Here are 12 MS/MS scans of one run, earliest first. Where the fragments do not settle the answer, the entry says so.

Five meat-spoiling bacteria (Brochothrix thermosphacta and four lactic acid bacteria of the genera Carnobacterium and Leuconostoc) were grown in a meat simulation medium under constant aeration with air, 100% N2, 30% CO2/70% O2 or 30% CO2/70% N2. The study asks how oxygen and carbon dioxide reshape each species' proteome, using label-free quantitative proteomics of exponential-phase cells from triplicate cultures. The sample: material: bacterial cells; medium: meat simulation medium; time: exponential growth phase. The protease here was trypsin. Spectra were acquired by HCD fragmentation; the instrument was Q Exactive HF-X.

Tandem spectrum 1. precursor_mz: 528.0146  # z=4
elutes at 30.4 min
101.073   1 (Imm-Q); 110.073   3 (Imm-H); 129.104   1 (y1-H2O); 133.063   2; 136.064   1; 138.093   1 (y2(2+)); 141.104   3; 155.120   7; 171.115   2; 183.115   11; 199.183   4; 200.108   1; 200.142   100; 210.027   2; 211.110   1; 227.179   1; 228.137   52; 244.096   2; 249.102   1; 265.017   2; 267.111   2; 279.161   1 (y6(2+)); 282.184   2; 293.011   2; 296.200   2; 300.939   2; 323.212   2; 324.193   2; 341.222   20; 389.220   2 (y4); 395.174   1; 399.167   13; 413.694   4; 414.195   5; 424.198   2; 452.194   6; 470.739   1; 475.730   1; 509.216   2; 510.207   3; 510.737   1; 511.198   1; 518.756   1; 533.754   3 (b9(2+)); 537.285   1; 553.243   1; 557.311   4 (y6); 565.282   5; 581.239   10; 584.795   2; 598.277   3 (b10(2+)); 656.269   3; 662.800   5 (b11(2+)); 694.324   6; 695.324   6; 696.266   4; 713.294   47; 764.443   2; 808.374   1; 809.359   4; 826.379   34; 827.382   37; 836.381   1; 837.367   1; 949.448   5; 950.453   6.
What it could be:
  RLSDVHDQDEEINPAGGQK with an M+1 precursor (0.65)

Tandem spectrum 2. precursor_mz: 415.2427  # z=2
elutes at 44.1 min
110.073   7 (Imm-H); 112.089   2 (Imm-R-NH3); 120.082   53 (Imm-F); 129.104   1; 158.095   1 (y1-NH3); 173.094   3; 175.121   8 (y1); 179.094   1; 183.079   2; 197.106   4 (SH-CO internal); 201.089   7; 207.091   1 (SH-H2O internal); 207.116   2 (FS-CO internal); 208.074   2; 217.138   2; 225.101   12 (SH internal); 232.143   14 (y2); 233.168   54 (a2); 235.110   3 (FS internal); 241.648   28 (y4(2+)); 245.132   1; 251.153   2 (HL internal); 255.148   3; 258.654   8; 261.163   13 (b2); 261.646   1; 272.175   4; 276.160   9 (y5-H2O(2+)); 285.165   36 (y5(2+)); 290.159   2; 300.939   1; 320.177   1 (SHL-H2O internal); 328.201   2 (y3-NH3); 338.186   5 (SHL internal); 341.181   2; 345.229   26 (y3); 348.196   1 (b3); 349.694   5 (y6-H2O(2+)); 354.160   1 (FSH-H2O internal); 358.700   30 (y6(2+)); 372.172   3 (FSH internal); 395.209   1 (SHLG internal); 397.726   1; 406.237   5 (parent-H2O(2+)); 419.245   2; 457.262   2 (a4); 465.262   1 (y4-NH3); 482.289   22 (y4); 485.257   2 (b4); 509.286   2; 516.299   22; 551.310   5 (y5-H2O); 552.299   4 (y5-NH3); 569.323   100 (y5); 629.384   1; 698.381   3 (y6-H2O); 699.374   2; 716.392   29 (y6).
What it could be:
  LFSHLGR (0.99)

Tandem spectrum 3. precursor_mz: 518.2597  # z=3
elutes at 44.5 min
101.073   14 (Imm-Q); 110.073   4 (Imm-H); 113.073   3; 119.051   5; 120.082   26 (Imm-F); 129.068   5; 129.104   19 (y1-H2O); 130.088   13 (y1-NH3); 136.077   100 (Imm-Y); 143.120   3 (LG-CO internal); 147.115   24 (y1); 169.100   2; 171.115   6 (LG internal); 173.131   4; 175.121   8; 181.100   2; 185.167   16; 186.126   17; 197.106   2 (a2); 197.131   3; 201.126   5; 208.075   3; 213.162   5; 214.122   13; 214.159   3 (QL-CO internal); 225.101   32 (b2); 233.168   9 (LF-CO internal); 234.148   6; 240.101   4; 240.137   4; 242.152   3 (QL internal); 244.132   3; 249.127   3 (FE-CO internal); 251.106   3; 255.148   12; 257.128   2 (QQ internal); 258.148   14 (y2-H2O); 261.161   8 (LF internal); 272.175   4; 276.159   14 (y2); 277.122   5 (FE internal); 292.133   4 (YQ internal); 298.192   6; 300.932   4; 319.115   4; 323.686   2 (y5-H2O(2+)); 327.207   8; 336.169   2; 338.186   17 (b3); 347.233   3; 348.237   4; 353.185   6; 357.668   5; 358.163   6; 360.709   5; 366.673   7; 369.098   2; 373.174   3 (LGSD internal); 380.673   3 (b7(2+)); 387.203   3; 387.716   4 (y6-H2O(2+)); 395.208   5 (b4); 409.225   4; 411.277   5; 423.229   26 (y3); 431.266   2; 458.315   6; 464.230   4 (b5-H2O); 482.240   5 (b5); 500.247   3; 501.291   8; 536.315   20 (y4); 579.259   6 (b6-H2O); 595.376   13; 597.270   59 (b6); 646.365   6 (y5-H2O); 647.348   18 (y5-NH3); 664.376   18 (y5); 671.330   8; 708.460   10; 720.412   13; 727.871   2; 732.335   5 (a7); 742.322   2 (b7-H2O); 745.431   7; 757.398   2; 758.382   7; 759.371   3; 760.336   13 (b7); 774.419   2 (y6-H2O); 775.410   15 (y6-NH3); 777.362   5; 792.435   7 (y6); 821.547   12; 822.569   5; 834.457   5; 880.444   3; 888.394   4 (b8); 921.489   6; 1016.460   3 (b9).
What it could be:
  SHLGSDYQQLFEK with an M+1 precursor (0.99)

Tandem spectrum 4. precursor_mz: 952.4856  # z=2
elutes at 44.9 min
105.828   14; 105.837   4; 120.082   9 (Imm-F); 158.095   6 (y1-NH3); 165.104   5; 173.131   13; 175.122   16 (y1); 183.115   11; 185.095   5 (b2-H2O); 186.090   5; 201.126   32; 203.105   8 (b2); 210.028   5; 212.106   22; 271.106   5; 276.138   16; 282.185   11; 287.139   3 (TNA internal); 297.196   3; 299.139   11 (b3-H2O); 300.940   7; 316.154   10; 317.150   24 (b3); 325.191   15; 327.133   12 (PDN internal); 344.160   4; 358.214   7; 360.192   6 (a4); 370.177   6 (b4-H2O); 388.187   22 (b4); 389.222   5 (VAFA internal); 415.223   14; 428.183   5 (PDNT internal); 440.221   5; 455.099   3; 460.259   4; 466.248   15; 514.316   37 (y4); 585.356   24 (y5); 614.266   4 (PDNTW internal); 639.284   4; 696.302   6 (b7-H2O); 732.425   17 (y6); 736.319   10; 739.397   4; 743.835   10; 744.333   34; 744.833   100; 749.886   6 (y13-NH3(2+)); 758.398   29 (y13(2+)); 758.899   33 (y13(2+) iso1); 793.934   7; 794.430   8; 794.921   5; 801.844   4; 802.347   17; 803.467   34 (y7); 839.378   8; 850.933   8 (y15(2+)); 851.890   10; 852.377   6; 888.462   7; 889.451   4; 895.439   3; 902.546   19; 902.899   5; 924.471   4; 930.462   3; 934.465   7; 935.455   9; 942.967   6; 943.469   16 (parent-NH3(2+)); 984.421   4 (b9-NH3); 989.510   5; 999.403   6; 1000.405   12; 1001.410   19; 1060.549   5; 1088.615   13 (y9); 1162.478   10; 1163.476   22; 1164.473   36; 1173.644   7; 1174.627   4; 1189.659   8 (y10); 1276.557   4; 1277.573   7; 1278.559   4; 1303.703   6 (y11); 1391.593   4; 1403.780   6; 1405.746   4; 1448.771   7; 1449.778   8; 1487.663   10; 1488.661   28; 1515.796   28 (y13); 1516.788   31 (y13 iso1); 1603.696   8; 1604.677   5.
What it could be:
  TTNAPDNTWVAFAPNKR with an M+1 precursor (0.99)

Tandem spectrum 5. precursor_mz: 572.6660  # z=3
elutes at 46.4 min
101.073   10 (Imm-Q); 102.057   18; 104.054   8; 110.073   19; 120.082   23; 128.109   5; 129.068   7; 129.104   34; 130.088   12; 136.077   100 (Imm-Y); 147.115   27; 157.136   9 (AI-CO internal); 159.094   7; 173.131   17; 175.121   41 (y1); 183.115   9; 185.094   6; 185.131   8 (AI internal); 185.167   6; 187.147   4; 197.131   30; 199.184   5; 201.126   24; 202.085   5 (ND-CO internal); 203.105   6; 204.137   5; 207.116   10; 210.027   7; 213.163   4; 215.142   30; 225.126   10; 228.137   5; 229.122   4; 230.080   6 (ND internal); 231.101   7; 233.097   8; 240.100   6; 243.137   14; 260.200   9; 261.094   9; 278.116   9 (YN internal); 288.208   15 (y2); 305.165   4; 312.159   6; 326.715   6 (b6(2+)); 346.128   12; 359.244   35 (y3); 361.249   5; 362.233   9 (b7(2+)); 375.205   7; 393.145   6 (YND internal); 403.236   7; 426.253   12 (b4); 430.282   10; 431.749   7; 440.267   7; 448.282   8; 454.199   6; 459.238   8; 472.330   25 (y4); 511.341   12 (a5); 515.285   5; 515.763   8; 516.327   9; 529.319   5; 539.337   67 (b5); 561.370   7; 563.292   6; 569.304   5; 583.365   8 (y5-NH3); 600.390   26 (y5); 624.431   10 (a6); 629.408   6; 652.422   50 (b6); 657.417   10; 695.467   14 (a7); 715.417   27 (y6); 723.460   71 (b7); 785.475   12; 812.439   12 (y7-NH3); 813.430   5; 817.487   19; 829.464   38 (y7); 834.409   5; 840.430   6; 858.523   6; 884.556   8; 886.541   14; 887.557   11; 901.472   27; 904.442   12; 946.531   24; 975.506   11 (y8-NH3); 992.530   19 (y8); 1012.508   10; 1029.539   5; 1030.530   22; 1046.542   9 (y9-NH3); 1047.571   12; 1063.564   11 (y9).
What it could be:
  RPTAIIAYNDQLAIR with an M+1 precursor (0.99)

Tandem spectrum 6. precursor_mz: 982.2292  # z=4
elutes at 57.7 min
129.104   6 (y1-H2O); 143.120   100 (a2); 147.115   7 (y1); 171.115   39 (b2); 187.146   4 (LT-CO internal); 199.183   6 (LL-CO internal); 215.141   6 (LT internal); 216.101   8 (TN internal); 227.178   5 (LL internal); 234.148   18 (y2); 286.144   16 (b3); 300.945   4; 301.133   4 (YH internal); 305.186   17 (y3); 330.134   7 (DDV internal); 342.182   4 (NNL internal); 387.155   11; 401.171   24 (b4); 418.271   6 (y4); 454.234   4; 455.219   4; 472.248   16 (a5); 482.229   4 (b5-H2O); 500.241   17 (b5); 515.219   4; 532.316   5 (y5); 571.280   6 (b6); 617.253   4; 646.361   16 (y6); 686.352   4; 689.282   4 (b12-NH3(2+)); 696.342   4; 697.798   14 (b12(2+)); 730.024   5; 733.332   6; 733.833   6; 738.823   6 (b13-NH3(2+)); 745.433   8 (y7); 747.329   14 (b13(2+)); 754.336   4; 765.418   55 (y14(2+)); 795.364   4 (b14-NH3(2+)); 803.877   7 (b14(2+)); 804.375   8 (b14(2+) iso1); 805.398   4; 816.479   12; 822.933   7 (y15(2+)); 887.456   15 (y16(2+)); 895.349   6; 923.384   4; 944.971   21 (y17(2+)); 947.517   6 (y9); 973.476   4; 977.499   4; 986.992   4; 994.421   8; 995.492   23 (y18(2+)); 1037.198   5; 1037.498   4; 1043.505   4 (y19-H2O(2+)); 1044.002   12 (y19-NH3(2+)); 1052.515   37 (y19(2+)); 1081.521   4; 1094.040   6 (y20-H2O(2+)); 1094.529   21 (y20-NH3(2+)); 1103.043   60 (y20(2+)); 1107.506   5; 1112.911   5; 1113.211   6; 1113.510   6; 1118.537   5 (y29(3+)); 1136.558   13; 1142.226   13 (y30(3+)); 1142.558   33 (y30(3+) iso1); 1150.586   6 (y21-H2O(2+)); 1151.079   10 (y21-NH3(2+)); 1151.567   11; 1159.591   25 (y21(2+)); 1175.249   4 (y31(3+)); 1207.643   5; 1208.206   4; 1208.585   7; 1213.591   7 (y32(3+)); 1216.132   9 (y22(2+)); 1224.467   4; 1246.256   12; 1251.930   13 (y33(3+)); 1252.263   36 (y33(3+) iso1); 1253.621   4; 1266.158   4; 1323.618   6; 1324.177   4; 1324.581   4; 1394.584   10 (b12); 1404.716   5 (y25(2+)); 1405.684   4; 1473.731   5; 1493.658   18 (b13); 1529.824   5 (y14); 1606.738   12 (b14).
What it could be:
  GIDDVANMYHYDVLLTNTDEDPVRETMAVNNLASK with an M+2 precursor (0.99)

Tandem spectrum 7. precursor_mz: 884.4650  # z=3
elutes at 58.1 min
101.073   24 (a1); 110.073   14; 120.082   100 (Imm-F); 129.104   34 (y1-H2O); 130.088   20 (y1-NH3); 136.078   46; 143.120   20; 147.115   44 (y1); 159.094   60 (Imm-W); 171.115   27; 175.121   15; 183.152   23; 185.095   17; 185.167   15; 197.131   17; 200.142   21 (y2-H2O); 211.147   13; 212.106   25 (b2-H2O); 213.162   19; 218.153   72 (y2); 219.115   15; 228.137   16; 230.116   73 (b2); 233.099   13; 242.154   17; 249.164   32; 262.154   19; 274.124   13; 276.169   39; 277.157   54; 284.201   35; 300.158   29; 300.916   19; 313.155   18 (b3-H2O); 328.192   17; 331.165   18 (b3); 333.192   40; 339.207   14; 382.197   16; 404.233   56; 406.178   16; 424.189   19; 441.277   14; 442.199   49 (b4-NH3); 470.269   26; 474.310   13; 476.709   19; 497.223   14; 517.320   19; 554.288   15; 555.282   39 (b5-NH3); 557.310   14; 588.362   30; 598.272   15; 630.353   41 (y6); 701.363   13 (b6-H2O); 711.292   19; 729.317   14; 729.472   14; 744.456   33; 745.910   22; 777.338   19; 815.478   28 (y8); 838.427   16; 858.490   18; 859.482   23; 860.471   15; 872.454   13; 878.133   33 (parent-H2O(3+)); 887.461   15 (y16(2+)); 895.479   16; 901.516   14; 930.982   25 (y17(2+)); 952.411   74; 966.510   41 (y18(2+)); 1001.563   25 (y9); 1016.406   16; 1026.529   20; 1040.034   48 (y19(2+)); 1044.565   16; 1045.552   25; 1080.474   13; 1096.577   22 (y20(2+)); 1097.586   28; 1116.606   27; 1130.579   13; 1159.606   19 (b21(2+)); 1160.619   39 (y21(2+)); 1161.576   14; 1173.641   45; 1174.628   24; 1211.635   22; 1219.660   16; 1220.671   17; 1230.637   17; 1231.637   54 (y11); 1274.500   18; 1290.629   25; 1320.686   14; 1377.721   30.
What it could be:
  QTTQLFASVDNTLTEWGKPTVN[Deamidated]AK with an M+1 precursor (0.70)

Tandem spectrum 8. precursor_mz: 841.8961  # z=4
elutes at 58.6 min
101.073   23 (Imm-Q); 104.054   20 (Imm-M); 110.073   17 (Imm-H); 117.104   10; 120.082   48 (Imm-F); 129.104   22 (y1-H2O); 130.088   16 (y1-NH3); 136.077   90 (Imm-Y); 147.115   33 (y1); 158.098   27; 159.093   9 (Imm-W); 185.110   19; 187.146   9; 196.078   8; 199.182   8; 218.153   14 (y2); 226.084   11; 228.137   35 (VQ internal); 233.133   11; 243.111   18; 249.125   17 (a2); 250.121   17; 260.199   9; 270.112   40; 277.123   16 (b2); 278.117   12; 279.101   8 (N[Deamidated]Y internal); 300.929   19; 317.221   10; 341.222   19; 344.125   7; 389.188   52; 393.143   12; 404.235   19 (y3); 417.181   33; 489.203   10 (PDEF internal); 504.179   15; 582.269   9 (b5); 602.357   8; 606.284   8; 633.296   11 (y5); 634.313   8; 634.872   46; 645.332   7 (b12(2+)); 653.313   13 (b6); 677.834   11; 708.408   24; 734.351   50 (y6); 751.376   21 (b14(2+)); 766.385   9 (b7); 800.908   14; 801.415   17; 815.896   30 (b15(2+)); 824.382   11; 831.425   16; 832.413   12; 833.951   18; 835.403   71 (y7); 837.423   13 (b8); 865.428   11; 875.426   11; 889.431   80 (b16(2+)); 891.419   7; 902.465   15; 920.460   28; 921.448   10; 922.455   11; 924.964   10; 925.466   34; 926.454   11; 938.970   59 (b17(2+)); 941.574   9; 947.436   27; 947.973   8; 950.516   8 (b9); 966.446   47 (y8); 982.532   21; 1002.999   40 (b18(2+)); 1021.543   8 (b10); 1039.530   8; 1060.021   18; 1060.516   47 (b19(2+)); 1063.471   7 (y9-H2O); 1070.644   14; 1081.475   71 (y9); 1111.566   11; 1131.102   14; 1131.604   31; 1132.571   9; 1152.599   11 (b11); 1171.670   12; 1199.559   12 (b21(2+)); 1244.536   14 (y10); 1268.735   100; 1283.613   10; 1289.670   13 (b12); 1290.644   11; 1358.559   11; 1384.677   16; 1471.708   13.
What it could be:
  FEPAHALALAMHPDEFVQN[Deamidated]YDMTTNDWAK with an M+1 precursor (0.50)
  FEPAHALALAMHPDEFVQNYDMTTNDWAK with an M+2 precursor (0.35)
Either deamidation, or the instrument picked a heavier isotope.

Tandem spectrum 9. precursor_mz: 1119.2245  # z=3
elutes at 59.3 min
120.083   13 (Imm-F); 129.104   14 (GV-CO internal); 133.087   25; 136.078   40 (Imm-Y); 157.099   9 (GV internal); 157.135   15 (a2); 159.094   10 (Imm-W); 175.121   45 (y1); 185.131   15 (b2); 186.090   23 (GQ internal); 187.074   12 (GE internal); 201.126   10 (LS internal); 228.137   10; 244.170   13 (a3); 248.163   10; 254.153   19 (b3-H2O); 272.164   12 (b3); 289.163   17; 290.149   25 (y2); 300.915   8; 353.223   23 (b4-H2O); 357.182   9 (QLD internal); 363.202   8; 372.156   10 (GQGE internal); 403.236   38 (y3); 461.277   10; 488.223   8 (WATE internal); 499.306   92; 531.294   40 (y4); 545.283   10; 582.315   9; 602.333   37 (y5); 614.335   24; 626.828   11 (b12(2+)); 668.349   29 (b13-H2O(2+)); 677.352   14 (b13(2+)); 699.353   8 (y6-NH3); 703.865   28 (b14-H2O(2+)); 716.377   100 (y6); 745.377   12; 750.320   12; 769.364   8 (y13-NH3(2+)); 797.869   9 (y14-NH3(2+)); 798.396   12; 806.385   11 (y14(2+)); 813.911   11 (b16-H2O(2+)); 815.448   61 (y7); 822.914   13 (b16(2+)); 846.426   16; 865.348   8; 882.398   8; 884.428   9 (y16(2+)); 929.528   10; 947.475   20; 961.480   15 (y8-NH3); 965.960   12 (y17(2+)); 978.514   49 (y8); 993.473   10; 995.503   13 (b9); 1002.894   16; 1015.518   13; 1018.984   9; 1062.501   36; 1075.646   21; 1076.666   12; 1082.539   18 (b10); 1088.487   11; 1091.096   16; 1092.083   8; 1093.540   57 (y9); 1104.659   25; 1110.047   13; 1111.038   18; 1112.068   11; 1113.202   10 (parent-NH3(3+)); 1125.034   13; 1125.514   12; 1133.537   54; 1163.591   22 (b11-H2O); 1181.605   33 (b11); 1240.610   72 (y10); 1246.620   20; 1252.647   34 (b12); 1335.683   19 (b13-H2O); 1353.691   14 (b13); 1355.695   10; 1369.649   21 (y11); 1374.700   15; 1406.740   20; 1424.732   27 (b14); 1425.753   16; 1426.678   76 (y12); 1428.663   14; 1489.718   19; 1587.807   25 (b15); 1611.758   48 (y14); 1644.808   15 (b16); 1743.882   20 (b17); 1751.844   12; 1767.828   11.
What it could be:
  ALSVWATEHSVATAYGVGQGEFDYVNAQLDR with an M+1 precursor (0.99)

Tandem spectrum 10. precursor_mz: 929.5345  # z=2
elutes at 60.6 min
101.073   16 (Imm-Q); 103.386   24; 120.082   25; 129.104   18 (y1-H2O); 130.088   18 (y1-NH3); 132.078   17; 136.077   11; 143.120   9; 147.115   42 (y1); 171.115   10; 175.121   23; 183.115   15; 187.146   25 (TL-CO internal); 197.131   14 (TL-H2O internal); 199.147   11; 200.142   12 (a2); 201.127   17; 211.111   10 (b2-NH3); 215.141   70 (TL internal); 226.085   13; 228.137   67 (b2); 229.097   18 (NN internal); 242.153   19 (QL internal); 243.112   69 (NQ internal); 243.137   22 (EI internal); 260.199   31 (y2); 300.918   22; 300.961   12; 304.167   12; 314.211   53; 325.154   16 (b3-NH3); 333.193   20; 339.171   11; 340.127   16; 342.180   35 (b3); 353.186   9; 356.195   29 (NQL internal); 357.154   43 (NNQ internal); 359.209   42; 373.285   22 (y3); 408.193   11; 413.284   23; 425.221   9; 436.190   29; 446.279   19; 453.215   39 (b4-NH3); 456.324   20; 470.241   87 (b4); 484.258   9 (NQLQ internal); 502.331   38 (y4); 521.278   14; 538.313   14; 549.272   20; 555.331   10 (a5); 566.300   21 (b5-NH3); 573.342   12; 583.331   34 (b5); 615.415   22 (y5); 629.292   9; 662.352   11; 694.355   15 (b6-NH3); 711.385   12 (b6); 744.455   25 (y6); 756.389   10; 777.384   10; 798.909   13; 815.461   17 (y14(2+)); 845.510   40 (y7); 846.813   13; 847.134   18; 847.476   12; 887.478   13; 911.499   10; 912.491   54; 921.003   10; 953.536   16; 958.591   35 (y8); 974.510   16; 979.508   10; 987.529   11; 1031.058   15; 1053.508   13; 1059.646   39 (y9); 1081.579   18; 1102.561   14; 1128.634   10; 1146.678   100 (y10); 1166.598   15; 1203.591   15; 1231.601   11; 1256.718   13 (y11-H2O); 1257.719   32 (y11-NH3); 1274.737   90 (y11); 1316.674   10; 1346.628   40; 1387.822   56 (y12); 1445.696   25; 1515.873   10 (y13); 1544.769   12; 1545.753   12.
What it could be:
  INNQLQSTLTEIELIK with an M+1 precursor (0.99)

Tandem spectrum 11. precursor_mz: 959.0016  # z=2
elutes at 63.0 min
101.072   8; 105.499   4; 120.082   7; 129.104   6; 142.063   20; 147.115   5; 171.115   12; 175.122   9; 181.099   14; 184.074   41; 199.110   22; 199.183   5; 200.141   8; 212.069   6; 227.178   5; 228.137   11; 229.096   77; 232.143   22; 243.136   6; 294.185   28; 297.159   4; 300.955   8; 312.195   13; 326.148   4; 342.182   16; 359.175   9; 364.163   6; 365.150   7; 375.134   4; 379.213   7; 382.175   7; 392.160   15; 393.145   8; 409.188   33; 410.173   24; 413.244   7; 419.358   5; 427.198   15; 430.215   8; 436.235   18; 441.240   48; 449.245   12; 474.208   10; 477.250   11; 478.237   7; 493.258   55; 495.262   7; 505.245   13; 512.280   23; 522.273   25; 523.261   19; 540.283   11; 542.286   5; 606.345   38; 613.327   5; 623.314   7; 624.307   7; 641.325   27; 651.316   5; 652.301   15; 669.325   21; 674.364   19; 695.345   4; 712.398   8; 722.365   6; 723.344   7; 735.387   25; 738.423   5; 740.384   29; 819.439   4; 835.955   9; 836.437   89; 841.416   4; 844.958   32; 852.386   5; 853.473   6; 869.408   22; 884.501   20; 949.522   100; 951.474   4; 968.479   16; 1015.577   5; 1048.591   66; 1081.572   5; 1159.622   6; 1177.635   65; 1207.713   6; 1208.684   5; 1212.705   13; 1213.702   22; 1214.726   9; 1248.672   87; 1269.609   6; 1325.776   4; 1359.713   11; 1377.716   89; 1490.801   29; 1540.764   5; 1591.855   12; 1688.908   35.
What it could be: no peptide assigned

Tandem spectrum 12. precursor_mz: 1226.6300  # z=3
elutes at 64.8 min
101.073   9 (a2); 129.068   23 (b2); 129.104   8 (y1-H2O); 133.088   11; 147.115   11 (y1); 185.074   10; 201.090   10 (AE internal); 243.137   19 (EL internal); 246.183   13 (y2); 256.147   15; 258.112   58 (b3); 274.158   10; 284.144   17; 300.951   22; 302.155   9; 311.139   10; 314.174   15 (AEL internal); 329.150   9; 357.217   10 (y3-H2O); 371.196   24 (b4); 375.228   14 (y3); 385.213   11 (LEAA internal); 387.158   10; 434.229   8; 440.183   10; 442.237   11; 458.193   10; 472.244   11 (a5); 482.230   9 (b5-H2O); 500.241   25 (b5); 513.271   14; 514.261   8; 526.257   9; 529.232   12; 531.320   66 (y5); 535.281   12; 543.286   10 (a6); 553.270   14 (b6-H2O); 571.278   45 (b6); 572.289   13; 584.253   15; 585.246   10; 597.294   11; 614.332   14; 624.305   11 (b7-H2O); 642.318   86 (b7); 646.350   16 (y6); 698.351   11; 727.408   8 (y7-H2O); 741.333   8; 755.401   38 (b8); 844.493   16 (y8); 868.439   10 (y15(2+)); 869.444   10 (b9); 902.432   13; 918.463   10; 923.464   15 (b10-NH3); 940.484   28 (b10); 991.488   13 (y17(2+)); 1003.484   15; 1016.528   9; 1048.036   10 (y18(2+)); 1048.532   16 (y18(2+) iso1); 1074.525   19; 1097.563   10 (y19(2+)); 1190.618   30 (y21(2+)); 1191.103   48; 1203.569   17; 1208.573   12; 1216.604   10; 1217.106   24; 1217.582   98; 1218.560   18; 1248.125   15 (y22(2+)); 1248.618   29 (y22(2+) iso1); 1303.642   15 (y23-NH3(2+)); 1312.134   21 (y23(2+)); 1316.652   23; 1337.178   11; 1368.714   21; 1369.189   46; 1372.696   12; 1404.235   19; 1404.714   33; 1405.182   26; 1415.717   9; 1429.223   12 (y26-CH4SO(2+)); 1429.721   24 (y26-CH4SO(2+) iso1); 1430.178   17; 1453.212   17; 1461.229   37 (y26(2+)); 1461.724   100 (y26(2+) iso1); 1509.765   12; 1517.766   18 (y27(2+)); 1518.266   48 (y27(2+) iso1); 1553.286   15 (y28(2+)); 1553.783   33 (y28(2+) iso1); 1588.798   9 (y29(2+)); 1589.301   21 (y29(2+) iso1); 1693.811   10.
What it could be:
  GAELEAAINALQDGEVLM[Oxidation]VENTRFEDVVDGVEVK with an M+2 precursor (0.50)
  GAELEAAINALQ[Deamidated]DGEVLM[Oxidation]VENTRFEDVVDGVEVK with an M+1 precursor (0.45)
Either deamidation, or the instrument picked a heavier isotope.